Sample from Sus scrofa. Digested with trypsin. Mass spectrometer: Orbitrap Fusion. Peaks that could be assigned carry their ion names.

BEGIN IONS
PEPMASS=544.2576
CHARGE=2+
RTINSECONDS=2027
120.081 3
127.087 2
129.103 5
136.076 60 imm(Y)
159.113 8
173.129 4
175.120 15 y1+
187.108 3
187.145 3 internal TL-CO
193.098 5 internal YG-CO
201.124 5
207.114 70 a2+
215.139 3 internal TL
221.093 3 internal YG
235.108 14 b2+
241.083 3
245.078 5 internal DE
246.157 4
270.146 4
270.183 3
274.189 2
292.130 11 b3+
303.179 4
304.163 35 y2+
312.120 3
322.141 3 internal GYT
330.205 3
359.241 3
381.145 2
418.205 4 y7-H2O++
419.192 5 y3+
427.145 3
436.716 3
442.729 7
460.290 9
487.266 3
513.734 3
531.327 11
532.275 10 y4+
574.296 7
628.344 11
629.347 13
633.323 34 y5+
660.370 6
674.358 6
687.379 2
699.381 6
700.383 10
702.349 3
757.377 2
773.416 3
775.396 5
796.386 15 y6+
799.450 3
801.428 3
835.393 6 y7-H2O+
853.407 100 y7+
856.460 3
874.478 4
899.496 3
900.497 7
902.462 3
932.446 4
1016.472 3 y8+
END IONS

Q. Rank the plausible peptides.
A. AYGYTLDER (very high, 99%)